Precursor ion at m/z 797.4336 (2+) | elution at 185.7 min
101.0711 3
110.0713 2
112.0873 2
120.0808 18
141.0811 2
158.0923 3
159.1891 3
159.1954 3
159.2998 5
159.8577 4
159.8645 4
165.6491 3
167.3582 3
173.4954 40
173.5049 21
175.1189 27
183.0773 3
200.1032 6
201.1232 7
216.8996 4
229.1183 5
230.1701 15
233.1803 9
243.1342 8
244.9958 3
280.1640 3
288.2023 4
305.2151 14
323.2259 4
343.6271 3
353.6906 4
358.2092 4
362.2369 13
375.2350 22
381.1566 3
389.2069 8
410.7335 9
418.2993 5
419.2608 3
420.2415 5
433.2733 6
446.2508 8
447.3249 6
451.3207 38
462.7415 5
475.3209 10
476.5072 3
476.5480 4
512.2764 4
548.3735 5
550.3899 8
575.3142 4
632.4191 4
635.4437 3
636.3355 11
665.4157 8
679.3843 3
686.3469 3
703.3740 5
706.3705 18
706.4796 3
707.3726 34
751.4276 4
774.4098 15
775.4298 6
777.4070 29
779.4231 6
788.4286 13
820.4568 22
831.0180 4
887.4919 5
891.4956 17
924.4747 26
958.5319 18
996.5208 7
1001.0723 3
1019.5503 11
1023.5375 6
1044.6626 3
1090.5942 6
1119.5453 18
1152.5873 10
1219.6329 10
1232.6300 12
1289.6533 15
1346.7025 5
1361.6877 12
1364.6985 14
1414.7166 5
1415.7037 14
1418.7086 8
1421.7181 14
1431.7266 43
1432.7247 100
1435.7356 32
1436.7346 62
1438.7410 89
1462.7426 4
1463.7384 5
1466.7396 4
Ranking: unidentified

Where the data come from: Species of origin: Mus musculus. Digestion of the proteins employed trypsin. Instrument: Orbitrap Fusion, HCD.